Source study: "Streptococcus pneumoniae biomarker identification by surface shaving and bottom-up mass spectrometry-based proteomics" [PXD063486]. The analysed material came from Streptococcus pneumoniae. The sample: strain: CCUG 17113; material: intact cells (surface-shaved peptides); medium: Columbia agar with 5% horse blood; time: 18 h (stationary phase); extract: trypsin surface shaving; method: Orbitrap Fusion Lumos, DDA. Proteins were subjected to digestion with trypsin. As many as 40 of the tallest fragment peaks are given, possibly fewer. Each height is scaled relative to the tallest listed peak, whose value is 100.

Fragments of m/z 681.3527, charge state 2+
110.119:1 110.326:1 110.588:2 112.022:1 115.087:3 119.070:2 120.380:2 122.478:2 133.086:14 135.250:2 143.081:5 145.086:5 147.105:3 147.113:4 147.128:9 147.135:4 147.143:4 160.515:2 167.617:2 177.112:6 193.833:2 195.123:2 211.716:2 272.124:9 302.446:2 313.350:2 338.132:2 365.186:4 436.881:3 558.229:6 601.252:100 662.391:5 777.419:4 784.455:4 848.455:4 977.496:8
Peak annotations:
| m/z | ion |
|---|---|
| 147.113 | y1 |
| 365.186 | y3 |
| 662.391 | y6 |
| 777.419 | y7 |
| 848.455 | y8 |
| 977.496 | y9 |
| 143.081 | b2 |
| 272.124 | b3 |
| 784.455 | y8-CH4SO |
| 115.087 | a2 |
Leading candidate: AAEIEADAILM(+15.99)AK
Match confidence: very strong, 99%
Alternatives: none close
Precursor mass error: +0.0 ppm | Matched intensity: 21% | Stretches of unproven order: A8-L10, M11-A12